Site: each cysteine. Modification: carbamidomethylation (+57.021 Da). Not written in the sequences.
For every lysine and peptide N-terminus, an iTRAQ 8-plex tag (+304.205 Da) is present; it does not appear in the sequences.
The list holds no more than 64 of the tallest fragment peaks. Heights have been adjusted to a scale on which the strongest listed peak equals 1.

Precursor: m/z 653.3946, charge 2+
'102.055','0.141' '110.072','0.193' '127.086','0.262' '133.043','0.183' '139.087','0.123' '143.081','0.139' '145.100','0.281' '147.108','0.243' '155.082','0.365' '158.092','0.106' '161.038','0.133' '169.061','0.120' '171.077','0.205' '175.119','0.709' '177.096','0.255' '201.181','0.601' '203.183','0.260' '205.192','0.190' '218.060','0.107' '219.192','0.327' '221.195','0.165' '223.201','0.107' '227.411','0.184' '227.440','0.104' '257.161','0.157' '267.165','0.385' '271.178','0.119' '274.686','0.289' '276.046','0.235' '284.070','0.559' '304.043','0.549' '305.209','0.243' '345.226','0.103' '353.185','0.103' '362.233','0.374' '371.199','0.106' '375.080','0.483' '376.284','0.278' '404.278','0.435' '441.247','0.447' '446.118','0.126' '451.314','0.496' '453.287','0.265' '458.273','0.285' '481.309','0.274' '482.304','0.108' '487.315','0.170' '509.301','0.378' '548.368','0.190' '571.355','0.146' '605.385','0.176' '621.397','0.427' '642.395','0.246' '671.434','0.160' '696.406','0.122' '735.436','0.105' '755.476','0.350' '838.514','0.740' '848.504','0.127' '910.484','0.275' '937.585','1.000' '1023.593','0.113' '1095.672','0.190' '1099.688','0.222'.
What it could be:
1) VM(ox)LALPSVR (confidence 0.99)
PTMs: oxidation on M2 | Formula: C51[13C]7H104N15[15N]O15S | Theoretical neutral mass: 1304.7793 Da | Mass error: -3.6 ppm | Intensity explained: 29% | Backbone bonds with an ion: 6 of 8 | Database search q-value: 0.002 | Protein: Protein phosphatase 1 regulatory subunit 7 (PPP1R7, A0A8C2NH13) | Neutral mass: 1304.775 Da
What each peak is:
158.092 y1-17
175.119 y1
257.161 y2-17
305.209 cleaved tag
376.284 a1
404.278 b1
441.247 y4-17
458.273 y4
487.315 b2-64
571.355 y5
621.397 prec-64(2+)
642.395 y6
671.434 b4-64
735.436 b4
755.476 y7
838.514 y8-64

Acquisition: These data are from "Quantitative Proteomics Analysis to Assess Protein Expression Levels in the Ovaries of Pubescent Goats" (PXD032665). Origin (species): Capra hircus. Enzyme: trypsin. Which instrument? Q Exactive HF.